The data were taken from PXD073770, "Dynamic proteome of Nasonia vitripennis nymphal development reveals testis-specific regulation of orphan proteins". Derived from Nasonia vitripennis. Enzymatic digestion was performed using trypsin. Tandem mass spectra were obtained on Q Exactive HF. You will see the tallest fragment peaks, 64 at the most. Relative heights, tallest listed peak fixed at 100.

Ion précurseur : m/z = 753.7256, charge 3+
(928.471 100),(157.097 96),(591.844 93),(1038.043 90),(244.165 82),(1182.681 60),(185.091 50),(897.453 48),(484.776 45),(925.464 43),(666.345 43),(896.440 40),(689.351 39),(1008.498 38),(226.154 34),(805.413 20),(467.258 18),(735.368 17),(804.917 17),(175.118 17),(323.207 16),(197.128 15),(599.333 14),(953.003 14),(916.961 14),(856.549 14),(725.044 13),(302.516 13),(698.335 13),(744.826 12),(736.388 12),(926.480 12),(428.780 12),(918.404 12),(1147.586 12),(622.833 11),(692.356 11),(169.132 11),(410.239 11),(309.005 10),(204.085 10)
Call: SPPKGPSPPKDDKPSDAATAAPK, probable, 90%
PTMs: none | Chemical formula: C98H159N27O34 | Bond coverage: 6 of 22 | Precursor neutral mass: 2258.155 Da | Order not shown by the fragments: S1-P2, P3-K4, P6-S7, P8-K13, P14-A21, P22-K23
Peak assignments:
- y(10), 928.47
- a(2), 157.10
- y(21)^2, 1038.04
- y(2), 244.17
- b(2), 185.09
- y(19)^2, 925.46
- b(13)^2, 666.35
- b(21)^2, 1008.50
- y(2)-H2O, 226.15
- y(16)^2 13C, 805.41
- b(5), 467.26
- y(16)^2, 804.92
- int PPK, 323.21
- y(19)-NH3^2, 916.96
- b(4), 410.24